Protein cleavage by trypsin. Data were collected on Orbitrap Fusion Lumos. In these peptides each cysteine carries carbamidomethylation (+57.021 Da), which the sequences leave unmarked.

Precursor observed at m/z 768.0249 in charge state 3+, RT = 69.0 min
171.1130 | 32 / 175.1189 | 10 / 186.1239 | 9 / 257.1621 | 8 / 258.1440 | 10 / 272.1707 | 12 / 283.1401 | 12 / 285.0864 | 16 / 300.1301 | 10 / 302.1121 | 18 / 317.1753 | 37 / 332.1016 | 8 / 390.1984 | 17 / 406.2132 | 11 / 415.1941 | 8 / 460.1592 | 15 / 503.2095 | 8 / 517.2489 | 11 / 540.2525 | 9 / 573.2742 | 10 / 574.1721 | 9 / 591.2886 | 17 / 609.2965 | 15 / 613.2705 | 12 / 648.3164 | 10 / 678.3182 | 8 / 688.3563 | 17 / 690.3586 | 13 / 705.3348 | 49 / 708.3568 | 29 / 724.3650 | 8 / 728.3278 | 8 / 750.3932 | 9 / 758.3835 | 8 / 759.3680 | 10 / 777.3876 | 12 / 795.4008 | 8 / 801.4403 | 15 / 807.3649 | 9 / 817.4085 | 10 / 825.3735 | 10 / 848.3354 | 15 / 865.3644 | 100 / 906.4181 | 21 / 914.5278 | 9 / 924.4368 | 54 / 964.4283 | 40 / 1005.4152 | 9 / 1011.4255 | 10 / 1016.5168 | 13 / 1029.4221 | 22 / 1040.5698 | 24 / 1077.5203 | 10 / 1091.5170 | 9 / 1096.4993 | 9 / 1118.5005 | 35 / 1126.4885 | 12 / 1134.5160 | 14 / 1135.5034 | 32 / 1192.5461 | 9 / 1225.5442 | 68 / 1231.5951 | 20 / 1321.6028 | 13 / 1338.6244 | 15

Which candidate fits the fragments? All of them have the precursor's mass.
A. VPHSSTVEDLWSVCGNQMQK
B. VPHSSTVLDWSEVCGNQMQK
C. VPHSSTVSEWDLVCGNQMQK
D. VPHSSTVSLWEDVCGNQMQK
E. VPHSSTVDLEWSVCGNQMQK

VPHSSTVSEWDLVCGNQMQK (C). The b and y ion matches total 8 for A, 8 for B, 14 for C, 9 for D and 8 for E.

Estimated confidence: secure, 99%
Annotation:
865.3644  y7
1225.5442  b11
924.4368  b9
705.3348  y6
964.4283  y8
708.3568  b7
906.4181  b9-H2O
302.1121  internal-WD
591.2886  b6-H2O
848.3354  y7-NH3
460.1592  internal-CGNQ
609.2965  b6
1338.6244  b12
690.3586  b7-H2O
613.2705  b11++
777.3876  b8-H2O
517.2489  y4-NH3
406.2132  y3
1077.5203  y9
648.3164  y5
258.1440  y2-NH3
300.1301  internal-GNQ
1192.5461  y10
257.1621  y2-H2O
795.4008  b8
332.1016  internal-CGN
415.1941  internal-WDL